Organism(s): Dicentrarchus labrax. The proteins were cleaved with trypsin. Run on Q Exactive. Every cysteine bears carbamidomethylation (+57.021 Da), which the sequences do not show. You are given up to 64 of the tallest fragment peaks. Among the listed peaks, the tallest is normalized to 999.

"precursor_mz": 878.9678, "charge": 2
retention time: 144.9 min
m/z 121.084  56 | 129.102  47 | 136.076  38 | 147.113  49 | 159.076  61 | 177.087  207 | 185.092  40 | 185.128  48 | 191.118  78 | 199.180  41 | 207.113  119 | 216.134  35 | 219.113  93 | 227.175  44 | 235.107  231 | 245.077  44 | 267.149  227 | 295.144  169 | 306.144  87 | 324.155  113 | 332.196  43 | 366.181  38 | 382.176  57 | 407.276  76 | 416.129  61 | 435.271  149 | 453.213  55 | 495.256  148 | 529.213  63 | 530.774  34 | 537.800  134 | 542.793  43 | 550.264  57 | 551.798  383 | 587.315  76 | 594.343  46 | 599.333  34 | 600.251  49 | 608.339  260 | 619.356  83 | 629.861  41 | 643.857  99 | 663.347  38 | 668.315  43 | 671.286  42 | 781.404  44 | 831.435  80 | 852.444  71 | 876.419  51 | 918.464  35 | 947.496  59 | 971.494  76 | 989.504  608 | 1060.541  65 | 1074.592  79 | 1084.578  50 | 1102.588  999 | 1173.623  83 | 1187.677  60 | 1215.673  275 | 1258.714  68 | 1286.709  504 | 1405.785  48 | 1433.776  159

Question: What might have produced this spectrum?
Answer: LLAHPSPDTGLLAFFSA - confident

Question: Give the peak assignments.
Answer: y2 +SA = 177.09, y3 +F = 324.16, b2 +LL = 227.18, b4 +AH = 435.27, b6 +PS = 619.36, b8 +PD = 831.44, b10 +TG = 989.50, b10++ = 495.26, b11 +L = 1102.59, b11++ = 551.80, b12 +L = 1215.67, b12++ = 608.34, b13 +A = 1286.71, b13++ = 643.86, b14 +F = 1433.78, y2-H2O = 159.08, y3-H2O = 306.14, y4-H2O = 453.21, b10-H2O = 971.49, b11-H2O = 1084.58, b11-H2O++ = 542.79, b12-H2O++ = 599.33, a2 = 199.18, a4 = 407.28, a11 = 1074.59, a12 = 1187.68, a13 = 1258.71, a14 = 1405.79, PS internal = 185.09, LA internal = 185.13, AF-CO internal = 191.12, FS-CO internal = 207.11, AF internal = 219.11, FS internal = 235.11, FF-CO internal = 267.15, FF internal = 295.14, LAF internal = 332.20, AFF internal = 366.18, FFS internal = 382.18

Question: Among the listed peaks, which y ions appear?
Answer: y2 and y3.

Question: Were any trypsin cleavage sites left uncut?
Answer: Missed sites: 0.

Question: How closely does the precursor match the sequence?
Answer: The mass error is +0.8 ppm, as the calculated m/z is 878.9671.

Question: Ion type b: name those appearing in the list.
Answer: b2, b4, b6, b8, b10, b11, b12, b13 and b14.